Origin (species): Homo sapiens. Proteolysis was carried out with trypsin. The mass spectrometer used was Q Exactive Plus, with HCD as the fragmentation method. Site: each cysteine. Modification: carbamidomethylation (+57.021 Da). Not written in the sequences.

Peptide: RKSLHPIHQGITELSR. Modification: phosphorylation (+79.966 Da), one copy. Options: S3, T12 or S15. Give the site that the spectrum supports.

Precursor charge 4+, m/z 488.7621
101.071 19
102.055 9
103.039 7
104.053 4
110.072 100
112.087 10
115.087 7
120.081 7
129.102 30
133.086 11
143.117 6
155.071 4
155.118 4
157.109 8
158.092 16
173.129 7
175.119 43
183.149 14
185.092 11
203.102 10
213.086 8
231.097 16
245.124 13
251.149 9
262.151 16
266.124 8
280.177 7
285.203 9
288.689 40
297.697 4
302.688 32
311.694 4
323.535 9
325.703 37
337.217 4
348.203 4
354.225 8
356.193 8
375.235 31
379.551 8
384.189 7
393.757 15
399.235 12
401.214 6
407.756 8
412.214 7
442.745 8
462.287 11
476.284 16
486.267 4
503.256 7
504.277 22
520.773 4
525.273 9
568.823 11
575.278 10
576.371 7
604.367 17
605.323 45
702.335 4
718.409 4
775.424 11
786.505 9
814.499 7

Position of the modification: S3. Written out: RKS[Phospho]LHPIHQGITELSR. Evidence: b8^2 at 525.273, y5 at 605.323 and y7 at 775.424. Fits S3. Does not fit T12. The evidence from y3 at 375.235, y4 at 504.277 and y5 at 605.323 fits S3 and not S15.

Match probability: 0.99
Peak identities: 101.071 = imm. Q, 102.055 = imm. E, 110.072 = imm. H, 112.087 = imm. R-17, 157.109 = y1-18, 158.092 = y1-17, 175.119 = y1, 203.102 = internal-TE-28, 213.086 = internal-TE-18, 231.097 = internal-TE, 245.124 = y2-17, 251.149 = internal-LH, 262.151 = y2, 266.124 = internal-HQ, 285.203 = b2, 302.688 = b5-98^2, 348.203 = internal-LHP, 354.225 = b3-98, 375.235 = y3, 407.756 = b7-98^2, 412.214 = b10^3, 476.284 = b8-98^2, 486.267 = y4-18, 504.277 = y4, 520.773 = y9^2, 525.273 = b8^2, 568.823 = b10-98^2, 604.367 = b5-98, 605.323 = y5, 702.335 = b5, 718.409 = y6, 775.424 = y7, 814.499 = b7-98